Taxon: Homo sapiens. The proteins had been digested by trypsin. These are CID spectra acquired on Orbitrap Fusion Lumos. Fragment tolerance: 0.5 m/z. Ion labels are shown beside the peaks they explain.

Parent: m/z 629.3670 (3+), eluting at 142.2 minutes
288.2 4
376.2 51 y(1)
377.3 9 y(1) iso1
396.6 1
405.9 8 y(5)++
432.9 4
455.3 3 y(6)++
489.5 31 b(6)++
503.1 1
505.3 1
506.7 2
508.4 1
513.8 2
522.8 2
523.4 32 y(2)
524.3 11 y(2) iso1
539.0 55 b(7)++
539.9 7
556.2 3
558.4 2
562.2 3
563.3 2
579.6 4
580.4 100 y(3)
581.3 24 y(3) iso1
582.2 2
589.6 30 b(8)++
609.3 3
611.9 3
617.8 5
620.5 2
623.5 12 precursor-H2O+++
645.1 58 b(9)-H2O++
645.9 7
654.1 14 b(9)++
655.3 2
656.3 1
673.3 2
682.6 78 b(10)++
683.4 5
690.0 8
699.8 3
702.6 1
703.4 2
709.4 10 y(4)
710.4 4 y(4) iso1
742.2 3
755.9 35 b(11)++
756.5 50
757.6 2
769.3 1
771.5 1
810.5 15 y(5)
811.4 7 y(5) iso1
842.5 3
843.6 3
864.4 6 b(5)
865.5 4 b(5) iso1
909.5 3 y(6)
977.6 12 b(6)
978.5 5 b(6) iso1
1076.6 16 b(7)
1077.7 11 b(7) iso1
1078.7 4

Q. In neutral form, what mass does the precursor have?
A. Computed: 1885.079 Da. Method: (m/z − 1.00728) × 3.

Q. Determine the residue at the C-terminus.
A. Residue: lysine (K).

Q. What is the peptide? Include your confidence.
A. [+229.1629]-LIMNYLVTEGFK[+229.1629]
Certainty: 0.99

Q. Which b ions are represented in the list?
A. b5, b6, b7, b8, b9, b10 and b11.

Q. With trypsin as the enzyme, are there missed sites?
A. The peptide contains none.

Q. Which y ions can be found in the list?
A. y1, y2, y3, y4, y5 and y6.

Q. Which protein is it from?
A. Glucose-induced degradation protein 8 homolog (GID8, Q9NWU2), residues 32 to 43.